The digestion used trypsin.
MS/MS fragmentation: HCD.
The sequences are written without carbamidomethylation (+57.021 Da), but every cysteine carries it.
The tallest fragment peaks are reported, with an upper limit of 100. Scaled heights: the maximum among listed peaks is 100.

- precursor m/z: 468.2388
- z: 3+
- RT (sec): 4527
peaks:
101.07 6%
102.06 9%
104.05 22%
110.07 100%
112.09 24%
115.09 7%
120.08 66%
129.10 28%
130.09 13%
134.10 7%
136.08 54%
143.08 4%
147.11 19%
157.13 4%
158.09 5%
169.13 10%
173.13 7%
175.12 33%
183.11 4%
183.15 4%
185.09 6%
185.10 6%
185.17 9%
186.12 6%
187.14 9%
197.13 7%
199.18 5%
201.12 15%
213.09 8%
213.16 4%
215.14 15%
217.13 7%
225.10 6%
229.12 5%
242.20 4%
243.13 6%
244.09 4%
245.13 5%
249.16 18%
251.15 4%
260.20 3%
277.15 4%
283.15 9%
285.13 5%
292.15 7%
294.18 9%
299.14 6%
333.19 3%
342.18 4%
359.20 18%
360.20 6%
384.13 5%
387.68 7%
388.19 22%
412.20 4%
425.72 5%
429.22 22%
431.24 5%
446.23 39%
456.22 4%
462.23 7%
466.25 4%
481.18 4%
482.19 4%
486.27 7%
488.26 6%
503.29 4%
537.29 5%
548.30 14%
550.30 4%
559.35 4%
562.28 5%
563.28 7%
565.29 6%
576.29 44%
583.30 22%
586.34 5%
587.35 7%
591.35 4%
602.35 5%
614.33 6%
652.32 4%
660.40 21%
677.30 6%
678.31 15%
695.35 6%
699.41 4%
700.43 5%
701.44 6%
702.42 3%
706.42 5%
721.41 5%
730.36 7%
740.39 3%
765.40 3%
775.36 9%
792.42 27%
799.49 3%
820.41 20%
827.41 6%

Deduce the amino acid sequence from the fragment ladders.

For precursor m/z 468.2388 and charge 3+: neutral mass 1401.695 Da.

y fragments, read from the C-terminus, starting with one water and one proton (19.018):
y1 175.12: +156.10 = R
y3 359.20: +184.08 = perhaps P + S (order unknown)
y4 446.23: +87.03 = S
y5 583.30: +137.07 = H
y6 730.36: +147.06 = F
y7 827.41: +97.05 = P
What remains between the final y ion and the whole peptide (MH+)? 575.29 = unidentified residues

b series, reading in from the N-terminus, initial value a proton (1.007):
b? 185.10: +184.09 = perhaps P + S (order unknown)
b? 429.22: +244.12 = perhaps F + P, or L/I + M (order unknown)
b? 576.29: +147.07 = F
b? 820.41: +244.12 = perhaps F + P, or L/I + M (order unknown)

These steps get as far as <184.09><244.12>FPFHS<184.08>R, leaving the gaps open.

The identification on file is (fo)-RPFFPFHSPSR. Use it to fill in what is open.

(fo)-R accounts for the 184.09 gap (calc. 184.096).
PF accounts for the 244.12 gap (calc. 244.121).
PS accounts for the 184.08 gap (calc. 184.085).
The whole peptide comes to 1401.694 Da, against 1401.695 measured.

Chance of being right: 0.85
Assigned peaks:
110.07 → imm. H
112.09 → imm. R-17
120.08 → imm. F
158.09 → y1-17
175.12 → y1
185.10 → b1
245.13 → y2-17
283.15 → y5-18^2+
292.15 → y5^2+
342.18 → y3-17
359.20 → y3
412.20 → b3-17
429.22 → b3
446.23 → y4
462.23 → precursor-18^3+
548.30 → a4
562.28 → b9-18^2+
565.29 → y5-18
576.29 → b4
583.30 → y5
730.36 → y6
792.42 → a6
820.41 → b6
827.41 → y7